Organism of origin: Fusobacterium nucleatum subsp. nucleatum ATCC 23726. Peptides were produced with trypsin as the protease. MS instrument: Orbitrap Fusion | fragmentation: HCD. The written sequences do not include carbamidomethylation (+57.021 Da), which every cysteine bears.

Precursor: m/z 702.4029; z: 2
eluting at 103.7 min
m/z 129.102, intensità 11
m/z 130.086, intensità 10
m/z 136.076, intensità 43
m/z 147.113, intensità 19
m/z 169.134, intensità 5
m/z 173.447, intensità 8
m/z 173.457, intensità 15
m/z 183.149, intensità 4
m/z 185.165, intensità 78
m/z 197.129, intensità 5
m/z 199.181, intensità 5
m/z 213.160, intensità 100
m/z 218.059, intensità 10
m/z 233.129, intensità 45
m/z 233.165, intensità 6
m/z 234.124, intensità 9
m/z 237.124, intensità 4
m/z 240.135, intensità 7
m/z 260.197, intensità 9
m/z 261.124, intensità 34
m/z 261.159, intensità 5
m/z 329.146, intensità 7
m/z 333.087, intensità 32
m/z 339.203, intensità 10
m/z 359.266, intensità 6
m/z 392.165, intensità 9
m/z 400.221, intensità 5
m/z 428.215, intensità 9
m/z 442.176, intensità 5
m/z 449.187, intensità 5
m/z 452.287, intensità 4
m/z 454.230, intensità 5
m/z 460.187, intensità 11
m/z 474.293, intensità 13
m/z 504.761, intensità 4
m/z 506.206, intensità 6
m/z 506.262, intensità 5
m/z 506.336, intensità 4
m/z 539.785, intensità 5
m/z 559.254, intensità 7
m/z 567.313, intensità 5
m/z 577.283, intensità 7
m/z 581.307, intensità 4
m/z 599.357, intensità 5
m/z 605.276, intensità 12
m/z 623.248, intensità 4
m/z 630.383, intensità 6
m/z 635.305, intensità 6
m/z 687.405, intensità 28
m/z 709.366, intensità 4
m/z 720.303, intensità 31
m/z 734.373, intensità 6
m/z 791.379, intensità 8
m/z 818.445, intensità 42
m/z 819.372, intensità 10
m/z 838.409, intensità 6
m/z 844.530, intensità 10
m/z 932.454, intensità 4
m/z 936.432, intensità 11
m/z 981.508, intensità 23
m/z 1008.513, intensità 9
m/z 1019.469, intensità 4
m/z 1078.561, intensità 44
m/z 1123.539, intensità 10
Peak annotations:
| m/z | ion |
|---|---|
| 129.102 | y1-H2O |
| 130.086 | y1-NH3 |
| 136.076 | Imm-Y |
| 147.113 | y1 |
| 185.165 | a2 |
| 213.160 | b2 |
| 233.129 | int. PY-CO |
| 260.197 | y2 |
| 261.124 | int. PY |
| 329.146 | int. GGVD |
| 359.266 | y3 |
| 392.165 | int. PYM |
| 449.187 | int. PYMG |
| 474.293 | y4 |
| 506.206 | int. PYMGG |
| 539.785 | y10(2+) |
| 605.276 | int. PYMGGV |
| 630.383 | y6 |
| 687.405 | y7 |
| 818.445 | y8 |
| 981.508 | y9 |
| 1078.561 | y10 |
Sequence: VLIPYMGGVDVIK (0.99)
Modified residues: none | Formula: C66H110N14O17S | Explained intensity: 63% | Source protein: Serine--tRNA ligase (serS, Q8RH11) | Position in protein: 408-420 | Protein's organism: Fusobacterium nucleatum | Observed mass: 1402.791 Da | Residues whose order the peaks leave open: V1-L2, G8-V9